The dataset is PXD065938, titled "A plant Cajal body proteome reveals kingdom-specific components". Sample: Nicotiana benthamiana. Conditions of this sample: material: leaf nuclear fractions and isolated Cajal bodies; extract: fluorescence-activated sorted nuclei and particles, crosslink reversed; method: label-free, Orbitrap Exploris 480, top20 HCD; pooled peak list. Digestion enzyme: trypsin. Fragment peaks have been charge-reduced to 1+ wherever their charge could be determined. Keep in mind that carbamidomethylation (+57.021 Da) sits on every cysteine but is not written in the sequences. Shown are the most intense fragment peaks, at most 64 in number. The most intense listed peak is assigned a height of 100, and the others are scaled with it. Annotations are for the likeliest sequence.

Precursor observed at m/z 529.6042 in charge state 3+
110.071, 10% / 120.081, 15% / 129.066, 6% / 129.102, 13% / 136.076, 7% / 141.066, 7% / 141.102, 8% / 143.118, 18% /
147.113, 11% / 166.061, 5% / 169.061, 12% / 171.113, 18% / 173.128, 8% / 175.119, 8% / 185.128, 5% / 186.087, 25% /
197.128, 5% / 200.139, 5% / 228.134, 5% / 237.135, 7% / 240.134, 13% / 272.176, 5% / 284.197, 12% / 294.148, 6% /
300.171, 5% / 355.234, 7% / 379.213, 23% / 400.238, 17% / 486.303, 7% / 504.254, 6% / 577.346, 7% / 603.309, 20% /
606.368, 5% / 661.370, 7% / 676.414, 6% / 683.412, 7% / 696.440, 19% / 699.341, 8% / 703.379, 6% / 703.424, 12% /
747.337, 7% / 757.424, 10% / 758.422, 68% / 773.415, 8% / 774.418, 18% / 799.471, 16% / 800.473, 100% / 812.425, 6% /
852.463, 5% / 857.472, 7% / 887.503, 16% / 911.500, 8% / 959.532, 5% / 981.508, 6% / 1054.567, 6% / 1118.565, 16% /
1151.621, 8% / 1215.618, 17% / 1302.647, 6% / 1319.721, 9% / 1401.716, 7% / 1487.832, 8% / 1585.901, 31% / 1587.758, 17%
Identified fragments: 110.071 -> immonium H, 120.081 -> immonium F, 129.102 -> y1-18, 147.113 -> y1, 169.061 -> b2-17, 186.087 -> b2, 294.148 -> y2, 852.463 -> y7, 981.508 -> y8, 1054.567 -> y9-64, 1118.565 -> y9, 1151.621 -> y10-64, 1215.618 -> y10, 1302.647 -> y11, 1401.716 -> y12
Top candidate: GQVSPHEFLQAVM(+15.99)K 0.99
PTMs: oxidation on M13 | Theoretical neutral mass: 1585.7923 Da | Precursor error: -0.9 ppm | Share of listed intensity explained: 20% | Bond coverage: 8 of 13 | Neutral mass: 1585.791 Da